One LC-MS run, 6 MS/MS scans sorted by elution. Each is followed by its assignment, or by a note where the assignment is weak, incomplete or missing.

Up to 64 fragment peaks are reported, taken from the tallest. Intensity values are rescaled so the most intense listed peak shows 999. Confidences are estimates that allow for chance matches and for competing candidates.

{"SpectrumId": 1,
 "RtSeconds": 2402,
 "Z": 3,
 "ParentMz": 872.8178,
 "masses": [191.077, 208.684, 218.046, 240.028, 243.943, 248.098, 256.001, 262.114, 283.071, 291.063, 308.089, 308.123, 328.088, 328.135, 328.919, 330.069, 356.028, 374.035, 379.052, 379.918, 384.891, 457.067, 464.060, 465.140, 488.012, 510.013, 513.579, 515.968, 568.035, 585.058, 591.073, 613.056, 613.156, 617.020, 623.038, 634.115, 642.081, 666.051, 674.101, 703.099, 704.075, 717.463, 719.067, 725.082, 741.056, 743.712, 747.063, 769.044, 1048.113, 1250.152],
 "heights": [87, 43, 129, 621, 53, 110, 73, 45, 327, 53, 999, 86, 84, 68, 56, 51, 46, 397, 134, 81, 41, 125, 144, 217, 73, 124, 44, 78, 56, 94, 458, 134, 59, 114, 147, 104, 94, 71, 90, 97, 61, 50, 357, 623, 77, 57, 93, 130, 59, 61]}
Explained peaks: no ion series assigned
Peptide call: no peptide assigned

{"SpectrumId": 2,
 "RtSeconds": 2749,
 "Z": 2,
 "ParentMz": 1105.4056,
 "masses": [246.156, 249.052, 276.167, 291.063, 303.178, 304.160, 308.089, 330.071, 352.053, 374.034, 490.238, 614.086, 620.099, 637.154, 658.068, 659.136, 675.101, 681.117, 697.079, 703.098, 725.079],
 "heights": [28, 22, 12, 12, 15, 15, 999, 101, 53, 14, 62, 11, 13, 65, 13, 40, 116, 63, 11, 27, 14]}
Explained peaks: 304.16 (y2)
Peptide call: SDDESEPDEDDEVGEEEER
Probability: 25%

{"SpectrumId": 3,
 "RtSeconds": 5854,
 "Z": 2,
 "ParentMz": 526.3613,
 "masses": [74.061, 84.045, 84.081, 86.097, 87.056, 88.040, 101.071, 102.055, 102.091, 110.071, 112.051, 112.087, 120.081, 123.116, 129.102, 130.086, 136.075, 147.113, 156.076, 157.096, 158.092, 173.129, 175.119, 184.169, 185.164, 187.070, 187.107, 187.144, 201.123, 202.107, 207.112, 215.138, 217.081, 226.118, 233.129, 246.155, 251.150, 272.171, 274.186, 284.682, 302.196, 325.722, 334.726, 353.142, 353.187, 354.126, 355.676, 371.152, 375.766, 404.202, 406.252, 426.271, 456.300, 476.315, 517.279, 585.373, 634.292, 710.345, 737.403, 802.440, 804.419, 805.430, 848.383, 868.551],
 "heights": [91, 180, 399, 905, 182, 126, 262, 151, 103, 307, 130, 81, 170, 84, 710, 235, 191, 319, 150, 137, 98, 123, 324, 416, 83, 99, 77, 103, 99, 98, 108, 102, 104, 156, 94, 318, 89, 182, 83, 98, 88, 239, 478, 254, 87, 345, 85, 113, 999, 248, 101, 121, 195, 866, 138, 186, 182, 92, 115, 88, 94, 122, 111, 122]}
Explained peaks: 86.10 (L/I immonium) | 84.08 (K-NH3 immonium) | 175.12 (y1) | 246.16 (y2) | 158.09 (y1-NH3) | 112.09 (R-NH3 immonium)
Peptide call: KPVVRLLAR
Probability: 25%

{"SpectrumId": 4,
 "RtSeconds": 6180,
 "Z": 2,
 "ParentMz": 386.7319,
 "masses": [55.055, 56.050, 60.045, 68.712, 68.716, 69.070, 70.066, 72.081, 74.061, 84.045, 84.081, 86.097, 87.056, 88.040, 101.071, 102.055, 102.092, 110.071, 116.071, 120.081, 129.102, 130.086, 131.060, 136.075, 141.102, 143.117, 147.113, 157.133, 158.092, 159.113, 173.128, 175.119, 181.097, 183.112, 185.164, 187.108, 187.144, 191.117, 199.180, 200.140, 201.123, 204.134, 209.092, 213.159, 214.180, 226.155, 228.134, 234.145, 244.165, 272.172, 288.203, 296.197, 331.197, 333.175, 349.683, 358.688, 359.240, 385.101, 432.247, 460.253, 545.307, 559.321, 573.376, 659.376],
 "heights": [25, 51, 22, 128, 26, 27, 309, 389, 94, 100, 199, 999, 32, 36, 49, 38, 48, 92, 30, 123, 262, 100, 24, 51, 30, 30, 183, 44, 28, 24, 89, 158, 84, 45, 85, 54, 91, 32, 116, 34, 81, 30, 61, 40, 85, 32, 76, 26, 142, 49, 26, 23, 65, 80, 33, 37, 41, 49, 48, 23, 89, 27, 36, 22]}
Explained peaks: 86.10 (L/I immonium) | 72.08 (V immonium) | 70.07 (P immonium) | 129.10 (y1-H2O) | 84.08 (K-NH3 immonium) | 147.11 (y1) | 244.17 (y2) | 130.09 (y1-NH3) | 84.05 (Q-NH3 immonium) | 74.06 (T immonium) | 185.16 (a2) | 331.20 (y3) | 101.07 (Q immonium) | 432.25 (y4) | 213.16 (b2) | 226.16 (y2-H2O) | 60.05 (S immonium)
Peptide call: VIQTSPK
Probability: 35%
Next best: VLQTSPK [35%]
Mass alone cannot separate the I and L versions.

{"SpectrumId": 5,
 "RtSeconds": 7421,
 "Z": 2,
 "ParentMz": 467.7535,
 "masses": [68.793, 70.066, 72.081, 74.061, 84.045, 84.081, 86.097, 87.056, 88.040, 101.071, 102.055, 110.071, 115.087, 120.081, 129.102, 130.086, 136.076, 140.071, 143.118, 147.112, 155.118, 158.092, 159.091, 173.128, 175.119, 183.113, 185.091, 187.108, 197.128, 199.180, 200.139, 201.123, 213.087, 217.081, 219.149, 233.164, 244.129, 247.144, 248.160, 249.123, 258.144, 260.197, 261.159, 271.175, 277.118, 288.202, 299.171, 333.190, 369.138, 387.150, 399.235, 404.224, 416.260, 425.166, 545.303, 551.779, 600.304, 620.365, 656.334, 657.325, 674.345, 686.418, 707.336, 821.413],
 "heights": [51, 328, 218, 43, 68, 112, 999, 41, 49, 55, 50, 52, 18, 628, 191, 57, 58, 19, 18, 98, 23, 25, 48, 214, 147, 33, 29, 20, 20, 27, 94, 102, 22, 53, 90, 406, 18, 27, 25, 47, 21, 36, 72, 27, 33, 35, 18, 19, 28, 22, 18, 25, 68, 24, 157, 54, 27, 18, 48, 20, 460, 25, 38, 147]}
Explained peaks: 86.10 (L/I immonium) | 120.08 (F immonium) | 674.35 (y5) | 233.16 (a2) | 545.30 (y4) | 175.12 (y1) | 821.41 (y6) | 261.16 (b2) | 416.26 (y3) | 84.05 (E-H2O immonium) | 101.07 (Q immonium) | 102.06 (E immonium) | 656.33 (y5-H2O) | 249.12 (int FE-CO) | 288.20 (y2) | 277.12 (int FE) | 369.14 (int EEQ-H2O) | 271.18 (y2-NH3) | 158.09 (y1-NH3) | 387.15 (int EEQ) | 657.33 (y5-NH3) | 399.24 (y3-NH3)
Peptide call: LFEEQIR
Probability: 98%
Backbone bonds with an ion: 6 of 6 | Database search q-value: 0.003 | Organism: Danio rerio | Order taken from the database: none

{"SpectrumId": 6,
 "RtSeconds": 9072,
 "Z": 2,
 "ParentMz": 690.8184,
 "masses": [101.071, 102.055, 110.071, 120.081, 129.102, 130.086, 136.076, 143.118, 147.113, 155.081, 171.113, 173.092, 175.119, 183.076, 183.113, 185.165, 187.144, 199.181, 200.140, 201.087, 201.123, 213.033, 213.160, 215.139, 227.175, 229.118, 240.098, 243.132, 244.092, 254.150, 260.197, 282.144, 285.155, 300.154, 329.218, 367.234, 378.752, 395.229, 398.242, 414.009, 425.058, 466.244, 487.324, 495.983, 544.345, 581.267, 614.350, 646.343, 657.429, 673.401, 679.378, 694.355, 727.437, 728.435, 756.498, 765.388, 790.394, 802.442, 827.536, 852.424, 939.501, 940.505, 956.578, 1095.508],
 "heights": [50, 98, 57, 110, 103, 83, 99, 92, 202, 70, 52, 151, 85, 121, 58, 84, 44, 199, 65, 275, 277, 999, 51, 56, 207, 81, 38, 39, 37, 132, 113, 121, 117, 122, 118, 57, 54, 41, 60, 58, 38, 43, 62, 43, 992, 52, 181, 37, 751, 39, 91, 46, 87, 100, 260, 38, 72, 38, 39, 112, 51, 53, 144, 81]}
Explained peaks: 147.11 (y1) | 120.08 (F immonium) | 129.10 (y1-H2O) | 102.06 (a1) | 130.09 (y1-NH3) | 790.39 (y6) | 101.07 (Q immonium)
Peptide call: EGQFEEKQEEK
Probability: 35%

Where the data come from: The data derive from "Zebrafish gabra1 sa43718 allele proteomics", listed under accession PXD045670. Sample source (organism): Danio rerio. Experimental condition: material: whole brain homogenate. Digestion was done with trypsin. Data were collected on Q Exactive.